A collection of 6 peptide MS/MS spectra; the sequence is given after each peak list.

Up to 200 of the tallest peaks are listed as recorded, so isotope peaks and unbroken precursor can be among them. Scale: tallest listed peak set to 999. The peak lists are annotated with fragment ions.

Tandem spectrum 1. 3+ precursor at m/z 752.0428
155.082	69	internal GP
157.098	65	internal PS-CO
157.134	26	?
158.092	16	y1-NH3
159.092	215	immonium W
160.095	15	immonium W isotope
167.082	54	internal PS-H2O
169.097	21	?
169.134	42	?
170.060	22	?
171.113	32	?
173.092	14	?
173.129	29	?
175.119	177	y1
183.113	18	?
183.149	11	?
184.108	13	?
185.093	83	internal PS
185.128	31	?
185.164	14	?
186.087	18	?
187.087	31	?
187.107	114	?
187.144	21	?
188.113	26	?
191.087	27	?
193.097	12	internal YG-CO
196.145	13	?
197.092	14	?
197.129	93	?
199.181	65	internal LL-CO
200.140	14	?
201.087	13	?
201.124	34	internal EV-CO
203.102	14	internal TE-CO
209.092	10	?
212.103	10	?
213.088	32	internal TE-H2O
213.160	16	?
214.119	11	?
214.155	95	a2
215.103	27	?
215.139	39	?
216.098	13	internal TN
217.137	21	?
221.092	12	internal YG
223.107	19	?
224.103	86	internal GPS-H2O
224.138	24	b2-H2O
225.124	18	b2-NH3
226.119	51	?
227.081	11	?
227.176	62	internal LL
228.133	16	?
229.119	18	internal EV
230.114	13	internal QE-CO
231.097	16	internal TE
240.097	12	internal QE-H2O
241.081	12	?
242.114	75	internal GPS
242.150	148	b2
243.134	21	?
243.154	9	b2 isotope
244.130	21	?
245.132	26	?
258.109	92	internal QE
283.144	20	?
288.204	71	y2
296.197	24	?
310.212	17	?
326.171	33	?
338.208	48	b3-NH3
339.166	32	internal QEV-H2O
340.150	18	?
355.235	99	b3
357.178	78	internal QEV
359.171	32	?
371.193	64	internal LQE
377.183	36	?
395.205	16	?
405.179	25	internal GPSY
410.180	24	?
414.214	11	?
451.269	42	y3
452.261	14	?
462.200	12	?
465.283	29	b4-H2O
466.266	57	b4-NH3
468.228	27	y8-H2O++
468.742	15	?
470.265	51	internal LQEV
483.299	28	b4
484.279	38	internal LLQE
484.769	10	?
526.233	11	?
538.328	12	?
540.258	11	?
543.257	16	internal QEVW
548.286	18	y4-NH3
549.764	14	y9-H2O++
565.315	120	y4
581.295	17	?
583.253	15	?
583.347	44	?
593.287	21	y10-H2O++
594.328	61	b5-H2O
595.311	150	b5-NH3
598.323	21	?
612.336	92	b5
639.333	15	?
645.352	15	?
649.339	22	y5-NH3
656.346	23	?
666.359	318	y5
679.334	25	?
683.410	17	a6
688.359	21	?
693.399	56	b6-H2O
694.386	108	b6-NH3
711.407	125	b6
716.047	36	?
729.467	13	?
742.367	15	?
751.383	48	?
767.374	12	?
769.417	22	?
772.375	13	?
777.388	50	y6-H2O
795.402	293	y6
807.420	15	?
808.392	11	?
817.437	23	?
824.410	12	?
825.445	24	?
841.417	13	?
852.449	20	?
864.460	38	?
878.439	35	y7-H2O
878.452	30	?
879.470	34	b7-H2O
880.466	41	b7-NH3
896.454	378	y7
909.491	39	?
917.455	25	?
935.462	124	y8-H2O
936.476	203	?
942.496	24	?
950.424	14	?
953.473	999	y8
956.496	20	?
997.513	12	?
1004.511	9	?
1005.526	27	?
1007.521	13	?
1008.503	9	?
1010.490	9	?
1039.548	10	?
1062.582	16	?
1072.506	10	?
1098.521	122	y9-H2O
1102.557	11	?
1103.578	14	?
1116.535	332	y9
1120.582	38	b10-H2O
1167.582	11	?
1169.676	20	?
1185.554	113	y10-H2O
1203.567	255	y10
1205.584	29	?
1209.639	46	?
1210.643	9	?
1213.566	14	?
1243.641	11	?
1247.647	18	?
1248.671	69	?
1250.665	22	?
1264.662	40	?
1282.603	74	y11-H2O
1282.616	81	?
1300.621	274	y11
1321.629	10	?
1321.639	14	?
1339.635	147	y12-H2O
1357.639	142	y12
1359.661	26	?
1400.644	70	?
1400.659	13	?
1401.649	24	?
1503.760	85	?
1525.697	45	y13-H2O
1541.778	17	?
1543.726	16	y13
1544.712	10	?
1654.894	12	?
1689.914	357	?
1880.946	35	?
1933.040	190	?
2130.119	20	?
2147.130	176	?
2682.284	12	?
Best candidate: QLLQEVWGPSYGTETNYLR
Probability: 99%

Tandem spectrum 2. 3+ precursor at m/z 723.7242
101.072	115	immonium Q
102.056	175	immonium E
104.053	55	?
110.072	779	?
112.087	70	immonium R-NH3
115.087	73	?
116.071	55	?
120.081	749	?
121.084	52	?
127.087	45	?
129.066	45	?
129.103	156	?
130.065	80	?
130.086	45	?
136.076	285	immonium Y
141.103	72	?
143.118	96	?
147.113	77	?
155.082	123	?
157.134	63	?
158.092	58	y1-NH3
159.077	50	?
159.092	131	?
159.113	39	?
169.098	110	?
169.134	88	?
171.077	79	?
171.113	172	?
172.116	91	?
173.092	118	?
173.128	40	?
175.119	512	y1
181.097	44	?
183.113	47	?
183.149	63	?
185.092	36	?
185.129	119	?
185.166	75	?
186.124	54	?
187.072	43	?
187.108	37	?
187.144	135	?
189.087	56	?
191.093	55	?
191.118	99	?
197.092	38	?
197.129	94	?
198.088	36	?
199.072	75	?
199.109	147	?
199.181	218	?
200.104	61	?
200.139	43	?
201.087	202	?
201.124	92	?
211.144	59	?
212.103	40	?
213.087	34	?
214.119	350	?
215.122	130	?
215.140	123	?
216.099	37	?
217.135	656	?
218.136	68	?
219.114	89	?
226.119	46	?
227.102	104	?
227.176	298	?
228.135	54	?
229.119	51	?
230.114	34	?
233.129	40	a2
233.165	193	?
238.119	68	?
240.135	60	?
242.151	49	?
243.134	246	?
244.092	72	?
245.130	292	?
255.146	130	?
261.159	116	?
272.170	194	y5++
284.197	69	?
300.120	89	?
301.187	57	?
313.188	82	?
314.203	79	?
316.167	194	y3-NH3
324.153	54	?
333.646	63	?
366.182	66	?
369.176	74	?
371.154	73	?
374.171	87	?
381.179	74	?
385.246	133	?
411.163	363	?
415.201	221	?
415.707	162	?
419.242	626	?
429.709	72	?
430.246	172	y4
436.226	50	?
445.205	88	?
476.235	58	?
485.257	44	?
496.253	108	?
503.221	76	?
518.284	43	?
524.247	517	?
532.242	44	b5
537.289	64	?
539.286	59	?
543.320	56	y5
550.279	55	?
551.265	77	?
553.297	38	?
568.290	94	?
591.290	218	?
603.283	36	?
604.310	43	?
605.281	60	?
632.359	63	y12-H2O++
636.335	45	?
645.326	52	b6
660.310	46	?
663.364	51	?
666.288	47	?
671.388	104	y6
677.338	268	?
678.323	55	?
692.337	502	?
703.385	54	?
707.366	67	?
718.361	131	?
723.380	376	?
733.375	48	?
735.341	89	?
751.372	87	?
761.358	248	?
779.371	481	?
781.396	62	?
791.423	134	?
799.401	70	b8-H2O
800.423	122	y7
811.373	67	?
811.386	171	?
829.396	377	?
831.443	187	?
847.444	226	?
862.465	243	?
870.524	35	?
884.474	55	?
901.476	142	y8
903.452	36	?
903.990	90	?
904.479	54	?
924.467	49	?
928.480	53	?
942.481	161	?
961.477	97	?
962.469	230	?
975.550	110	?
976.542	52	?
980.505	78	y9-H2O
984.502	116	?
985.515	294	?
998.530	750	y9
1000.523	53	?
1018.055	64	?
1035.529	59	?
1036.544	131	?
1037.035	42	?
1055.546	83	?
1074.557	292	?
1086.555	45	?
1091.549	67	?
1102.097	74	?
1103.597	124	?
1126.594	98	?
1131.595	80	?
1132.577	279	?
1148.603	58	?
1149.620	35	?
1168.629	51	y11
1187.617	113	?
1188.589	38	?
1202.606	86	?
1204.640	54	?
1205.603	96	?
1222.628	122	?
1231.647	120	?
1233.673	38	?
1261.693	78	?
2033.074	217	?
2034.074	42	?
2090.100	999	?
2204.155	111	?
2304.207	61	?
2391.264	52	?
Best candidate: YPAAEIATAIGLPTEQLPGTR
Probability: 90%

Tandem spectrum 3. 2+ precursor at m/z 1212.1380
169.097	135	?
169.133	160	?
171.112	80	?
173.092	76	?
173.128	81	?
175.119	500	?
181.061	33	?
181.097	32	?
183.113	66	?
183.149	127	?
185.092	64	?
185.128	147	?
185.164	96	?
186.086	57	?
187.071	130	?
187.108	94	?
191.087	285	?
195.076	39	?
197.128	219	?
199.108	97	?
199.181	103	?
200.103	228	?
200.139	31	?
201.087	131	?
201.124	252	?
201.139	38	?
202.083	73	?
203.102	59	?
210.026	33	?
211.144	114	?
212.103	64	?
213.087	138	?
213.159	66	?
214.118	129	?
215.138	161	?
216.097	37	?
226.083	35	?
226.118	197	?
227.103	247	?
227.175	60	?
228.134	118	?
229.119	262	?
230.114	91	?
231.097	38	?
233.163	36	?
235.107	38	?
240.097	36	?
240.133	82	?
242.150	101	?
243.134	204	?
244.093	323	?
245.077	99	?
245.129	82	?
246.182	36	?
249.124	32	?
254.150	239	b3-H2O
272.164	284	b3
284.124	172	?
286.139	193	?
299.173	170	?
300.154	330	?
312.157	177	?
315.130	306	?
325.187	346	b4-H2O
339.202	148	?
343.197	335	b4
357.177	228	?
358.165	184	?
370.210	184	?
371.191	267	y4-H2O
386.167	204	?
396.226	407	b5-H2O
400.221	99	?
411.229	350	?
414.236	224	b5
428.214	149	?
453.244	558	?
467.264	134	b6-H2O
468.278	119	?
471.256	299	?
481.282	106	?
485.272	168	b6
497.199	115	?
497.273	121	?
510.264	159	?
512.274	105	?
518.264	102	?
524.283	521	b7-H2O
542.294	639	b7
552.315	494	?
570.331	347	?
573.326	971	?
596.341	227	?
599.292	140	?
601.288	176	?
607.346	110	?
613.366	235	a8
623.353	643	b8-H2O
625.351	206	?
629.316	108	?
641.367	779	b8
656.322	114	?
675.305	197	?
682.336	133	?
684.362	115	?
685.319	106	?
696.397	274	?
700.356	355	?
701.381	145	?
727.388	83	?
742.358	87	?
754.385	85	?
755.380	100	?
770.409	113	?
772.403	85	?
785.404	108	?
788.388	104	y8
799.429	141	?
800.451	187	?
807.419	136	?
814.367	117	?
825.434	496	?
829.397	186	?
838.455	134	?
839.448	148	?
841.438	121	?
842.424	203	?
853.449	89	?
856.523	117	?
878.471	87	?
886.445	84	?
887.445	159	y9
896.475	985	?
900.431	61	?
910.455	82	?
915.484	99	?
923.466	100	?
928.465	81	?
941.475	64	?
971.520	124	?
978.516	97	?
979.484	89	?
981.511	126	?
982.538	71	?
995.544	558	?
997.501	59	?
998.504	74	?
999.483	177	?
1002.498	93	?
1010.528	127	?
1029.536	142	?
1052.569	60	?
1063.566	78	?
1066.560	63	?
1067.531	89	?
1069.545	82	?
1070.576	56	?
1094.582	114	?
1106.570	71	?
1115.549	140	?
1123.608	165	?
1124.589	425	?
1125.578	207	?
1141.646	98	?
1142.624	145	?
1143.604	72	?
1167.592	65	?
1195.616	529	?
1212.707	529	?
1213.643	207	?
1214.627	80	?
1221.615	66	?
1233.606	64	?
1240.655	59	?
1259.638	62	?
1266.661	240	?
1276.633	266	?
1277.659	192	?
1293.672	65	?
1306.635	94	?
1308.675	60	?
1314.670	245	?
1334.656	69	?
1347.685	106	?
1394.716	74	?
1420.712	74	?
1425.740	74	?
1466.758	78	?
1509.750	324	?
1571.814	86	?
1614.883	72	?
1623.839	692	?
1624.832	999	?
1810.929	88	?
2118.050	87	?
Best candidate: ASLAAAGVPVVDTLAEAVEAAQDIAA
Probability: 90%

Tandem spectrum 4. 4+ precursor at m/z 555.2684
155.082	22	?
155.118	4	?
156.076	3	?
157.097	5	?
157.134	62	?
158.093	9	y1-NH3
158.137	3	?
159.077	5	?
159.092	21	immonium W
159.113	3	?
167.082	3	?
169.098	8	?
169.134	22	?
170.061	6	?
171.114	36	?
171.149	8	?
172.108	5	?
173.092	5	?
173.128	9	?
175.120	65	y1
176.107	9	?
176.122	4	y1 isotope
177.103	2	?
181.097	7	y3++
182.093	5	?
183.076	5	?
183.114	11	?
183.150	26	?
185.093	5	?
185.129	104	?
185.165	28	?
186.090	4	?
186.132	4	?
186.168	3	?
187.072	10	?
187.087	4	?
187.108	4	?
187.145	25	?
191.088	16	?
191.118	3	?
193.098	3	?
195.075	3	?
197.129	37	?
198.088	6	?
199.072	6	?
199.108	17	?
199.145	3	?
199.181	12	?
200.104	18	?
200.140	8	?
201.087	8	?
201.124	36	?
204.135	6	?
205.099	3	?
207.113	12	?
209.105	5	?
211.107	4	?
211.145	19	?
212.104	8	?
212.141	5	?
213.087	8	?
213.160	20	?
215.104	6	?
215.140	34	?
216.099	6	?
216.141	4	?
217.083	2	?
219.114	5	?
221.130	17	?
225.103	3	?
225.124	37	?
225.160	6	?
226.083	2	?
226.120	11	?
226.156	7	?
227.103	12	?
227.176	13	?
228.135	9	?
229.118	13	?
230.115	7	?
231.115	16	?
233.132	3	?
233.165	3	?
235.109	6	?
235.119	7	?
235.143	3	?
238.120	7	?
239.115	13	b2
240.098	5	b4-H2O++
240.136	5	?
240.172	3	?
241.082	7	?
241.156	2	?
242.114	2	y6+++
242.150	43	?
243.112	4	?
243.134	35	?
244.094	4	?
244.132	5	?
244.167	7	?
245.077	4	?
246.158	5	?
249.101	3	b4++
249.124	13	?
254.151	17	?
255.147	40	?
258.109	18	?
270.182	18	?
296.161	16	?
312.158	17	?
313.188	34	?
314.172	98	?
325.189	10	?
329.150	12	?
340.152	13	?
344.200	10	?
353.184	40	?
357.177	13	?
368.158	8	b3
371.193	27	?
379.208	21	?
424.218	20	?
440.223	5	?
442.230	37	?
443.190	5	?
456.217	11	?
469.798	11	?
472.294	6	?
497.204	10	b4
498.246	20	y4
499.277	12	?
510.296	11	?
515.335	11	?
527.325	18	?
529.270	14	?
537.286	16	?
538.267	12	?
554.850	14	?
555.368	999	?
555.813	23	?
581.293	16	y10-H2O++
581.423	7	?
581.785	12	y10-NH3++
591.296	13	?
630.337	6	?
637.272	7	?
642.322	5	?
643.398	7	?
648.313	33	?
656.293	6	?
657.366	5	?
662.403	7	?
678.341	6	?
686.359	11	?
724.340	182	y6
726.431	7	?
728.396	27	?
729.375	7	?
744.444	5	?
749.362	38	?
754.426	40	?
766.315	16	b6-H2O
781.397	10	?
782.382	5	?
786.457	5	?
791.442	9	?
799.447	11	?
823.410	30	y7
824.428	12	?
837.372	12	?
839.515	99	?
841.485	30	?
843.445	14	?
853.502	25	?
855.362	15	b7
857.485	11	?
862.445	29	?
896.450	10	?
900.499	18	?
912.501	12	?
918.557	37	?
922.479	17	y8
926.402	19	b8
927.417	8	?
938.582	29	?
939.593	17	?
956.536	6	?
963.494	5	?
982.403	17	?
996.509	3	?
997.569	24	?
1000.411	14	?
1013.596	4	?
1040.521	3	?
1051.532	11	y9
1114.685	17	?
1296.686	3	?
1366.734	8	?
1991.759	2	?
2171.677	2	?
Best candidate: THEEWTAALQEVVPEHADR
Probability: 99%

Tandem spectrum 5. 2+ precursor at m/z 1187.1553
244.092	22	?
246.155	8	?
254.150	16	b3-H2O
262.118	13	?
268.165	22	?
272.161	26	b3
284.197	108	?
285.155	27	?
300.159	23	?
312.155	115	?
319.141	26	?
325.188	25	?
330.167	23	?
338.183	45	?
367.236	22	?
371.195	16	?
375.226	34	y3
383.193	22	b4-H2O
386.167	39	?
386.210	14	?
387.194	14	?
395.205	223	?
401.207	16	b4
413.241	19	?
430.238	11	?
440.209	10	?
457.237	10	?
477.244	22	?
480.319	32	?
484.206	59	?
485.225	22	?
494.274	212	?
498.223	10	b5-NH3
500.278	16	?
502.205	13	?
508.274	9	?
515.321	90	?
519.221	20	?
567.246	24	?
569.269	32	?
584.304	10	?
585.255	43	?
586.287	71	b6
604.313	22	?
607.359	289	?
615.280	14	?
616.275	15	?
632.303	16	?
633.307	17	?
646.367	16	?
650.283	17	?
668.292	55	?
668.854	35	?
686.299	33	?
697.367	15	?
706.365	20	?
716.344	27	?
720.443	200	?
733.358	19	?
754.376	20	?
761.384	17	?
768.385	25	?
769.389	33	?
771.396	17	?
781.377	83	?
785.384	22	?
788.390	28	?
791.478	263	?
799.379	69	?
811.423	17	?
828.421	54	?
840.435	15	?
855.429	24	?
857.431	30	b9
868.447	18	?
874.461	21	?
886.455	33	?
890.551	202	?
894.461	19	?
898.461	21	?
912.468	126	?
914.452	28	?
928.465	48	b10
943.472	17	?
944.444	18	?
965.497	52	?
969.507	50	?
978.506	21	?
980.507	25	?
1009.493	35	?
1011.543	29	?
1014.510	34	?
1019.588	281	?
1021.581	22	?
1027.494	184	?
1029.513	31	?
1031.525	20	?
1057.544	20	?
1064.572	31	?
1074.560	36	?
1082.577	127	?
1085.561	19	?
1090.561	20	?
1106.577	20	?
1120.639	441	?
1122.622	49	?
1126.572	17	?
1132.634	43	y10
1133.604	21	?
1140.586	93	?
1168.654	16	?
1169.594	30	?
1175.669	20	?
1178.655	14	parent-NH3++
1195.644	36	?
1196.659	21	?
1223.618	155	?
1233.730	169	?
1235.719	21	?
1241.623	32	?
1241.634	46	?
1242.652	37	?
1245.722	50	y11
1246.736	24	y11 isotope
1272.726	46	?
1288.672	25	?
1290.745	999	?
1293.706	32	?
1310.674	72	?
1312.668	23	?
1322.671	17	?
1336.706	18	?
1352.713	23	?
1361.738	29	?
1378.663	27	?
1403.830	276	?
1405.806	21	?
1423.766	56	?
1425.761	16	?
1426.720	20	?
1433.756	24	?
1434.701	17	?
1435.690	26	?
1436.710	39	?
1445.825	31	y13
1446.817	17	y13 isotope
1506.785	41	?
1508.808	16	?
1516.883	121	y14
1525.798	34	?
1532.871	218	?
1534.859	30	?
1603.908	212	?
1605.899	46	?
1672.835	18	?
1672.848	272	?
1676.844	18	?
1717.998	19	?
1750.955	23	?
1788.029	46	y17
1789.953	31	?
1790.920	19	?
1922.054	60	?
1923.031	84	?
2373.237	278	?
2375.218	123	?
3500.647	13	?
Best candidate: SALENAASIASLLLTTETLVVEK
Probability: 90%

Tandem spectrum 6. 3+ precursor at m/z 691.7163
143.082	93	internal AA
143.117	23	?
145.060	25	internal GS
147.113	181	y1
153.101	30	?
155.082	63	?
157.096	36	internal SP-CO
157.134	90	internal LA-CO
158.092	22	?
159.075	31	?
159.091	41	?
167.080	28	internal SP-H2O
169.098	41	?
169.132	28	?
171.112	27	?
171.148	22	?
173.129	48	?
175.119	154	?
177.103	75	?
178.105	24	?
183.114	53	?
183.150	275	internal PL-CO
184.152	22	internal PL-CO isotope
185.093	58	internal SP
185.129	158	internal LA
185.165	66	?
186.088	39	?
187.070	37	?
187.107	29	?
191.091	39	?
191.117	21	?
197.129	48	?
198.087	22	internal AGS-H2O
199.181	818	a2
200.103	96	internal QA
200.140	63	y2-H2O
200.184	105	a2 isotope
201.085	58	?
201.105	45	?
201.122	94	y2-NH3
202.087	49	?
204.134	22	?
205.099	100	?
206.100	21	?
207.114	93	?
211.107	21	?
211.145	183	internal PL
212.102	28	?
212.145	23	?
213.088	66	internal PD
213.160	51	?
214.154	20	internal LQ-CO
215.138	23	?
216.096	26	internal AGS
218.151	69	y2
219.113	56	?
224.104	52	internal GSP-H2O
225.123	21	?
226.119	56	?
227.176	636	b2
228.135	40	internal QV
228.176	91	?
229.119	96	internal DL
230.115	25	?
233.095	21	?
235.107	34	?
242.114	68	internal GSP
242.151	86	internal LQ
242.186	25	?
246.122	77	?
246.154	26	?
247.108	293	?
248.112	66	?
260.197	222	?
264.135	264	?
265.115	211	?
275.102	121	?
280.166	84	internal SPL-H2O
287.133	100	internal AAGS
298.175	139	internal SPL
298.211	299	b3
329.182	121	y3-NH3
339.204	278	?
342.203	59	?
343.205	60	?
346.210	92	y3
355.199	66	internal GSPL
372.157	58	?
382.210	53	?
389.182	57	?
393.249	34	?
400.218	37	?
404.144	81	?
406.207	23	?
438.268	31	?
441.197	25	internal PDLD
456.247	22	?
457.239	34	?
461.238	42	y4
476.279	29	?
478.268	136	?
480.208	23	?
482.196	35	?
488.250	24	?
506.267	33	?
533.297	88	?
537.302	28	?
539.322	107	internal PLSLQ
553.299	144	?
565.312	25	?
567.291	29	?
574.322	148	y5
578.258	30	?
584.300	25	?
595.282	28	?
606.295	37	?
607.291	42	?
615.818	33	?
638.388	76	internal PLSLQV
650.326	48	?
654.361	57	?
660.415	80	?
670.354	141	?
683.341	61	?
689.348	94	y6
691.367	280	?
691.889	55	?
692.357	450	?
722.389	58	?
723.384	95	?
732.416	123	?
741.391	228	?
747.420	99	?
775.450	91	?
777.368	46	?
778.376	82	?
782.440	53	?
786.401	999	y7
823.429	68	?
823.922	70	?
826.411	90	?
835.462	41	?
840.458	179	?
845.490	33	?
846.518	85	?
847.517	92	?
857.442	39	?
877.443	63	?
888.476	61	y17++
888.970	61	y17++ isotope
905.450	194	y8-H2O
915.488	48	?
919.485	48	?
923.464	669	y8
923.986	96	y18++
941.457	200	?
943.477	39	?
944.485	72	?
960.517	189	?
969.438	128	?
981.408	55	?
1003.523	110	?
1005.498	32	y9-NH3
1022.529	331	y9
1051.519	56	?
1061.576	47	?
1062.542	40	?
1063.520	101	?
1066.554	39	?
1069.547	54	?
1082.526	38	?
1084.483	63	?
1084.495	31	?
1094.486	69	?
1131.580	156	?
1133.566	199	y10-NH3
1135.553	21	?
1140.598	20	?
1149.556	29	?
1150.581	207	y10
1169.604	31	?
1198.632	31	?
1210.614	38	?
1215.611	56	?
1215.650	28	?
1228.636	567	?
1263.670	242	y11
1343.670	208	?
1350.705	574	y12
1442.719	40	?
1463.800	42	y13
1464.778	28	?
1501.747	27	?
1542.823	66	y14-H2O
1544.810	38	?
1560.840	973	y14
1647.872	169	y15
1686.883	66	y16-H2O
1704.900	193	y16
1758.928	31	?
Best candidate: LLAAGSPLSLQVHPDLDQAK
Probability: 99%

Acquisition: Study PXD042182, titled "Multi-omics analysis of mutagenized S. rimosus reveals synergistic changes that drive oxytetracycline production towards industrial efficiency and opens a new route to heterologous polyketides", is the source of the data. Sampled organism(s): Streptomyces rimosus subsp. rimosus. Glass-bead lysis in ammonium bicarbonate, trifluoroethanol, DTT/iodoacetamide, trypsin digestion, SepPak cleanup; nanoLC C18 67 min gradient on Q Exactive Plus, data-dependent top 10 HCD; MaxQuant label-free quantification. Peptides were produced with trypsin as the protease. Fragment peaks have been charge-reduced to 1+ wherever their charge could be determined.